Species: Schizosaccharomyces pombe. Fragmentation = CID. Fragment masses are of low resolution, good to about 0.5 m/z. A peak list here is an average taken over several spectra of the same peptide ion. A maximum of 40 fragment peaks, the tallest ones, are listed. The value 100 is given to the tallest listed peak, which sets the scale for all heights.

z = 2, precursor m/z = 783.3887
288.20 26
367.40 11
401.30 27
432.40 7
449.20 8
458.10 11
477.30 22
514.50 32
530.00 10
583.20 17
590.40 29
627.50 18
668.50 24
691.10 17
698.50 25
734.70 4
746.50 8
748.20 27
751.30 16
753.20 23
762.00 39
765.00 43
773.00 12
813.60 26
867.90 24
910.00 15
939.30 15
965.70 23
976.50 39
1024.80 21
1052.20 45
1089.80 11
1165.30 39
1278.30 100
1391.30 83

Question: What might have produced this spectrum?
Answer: {"C[+39.9949]M[+15.9949]DALYDALLLLR": "99%"}

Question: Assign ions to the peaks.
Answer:
| m/z | ion |
|---|---|
| 288.20 | y2+ |
| 401.30 | y3+ |
| 514.50 | y4+ |
| 627.50 | y5+ |
| 698.50 | y6+ |
| 813.60 | y7+ |
| 976.50 | y8+ |
| 1089.80 | y9+ |
| 477.30 | b4+ |
| 590.40 | b5+ |
| 753.20 | b6+ |
| 939.30 | b8+ |
| 1052.20 | b9+ |
| 1165.30 | b10+ |
| 1278.30 | b11+ |
| 449.20 | a4+ |

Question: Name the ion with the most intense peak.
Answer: That peak, m/z 1278.30, is b11+: the first 11 residues (CMDALYDALLL), charge 1+.

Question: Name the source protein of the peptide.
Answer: SAGA complex/transcription factor TFIID complex subunit Taf6 (taf6, O74462), residues 396 to 408.